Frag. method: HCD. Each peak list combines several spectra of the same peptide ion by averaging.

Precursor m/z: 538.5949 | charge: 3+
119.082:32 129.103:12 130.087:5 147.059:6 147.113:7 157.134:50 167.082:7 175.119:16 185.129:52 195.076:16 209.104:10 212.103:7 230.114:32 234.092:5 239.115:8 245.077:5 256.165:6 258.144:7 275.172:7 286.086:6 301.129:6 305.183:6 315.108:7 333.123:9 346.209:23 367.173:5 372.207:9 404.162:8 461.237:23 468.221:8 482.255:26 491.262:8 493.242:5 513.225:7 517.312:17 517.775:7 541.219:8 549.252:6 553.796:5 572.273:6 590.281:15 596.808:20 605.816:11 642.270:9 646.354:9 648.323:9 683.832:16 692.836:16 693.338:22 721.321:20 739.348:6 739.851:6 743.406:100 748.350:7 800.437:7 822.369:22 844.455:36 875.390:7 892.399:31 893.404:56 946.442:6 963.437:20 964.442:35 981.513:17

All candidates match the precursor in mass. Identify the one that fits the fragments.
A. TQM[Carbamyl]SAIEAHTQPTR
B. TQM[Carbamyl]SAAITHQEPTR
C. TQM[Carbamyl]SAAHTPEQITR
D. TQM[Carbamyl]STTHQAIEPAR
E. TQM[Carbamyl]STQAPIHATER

C
Count the b and y ions that match: 6 for A, 7 for B, 12 for C, 6 for D and 5 for E.

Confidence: firm, 99%
Peak labels: 175.119 is y1, 517.312 is y4, 646.354 is y5, 743.406 is y6, 372.207 is y6^2, 844.455 is y7, 981.513 is y8, 491.262 is y8^2, 605.816 is y11^2, 692.836 is y12^2, 230.114 is b2, 404.162 is b3, 482.255 is y8-H2O^2, 517.775 is y9-H2O^2, 596.808 is y11-H2O^2, 683.832 is y12-H2O^2, 748.350 is y13-NH3^2, 212.103 is b2-H2O, 315.108 is int. M[Carbamyl]SA-H2O, 333.123 is int. M[Carbamyl]SA, 367.173 is int. SAAH, 693.338 is y12^2 iso1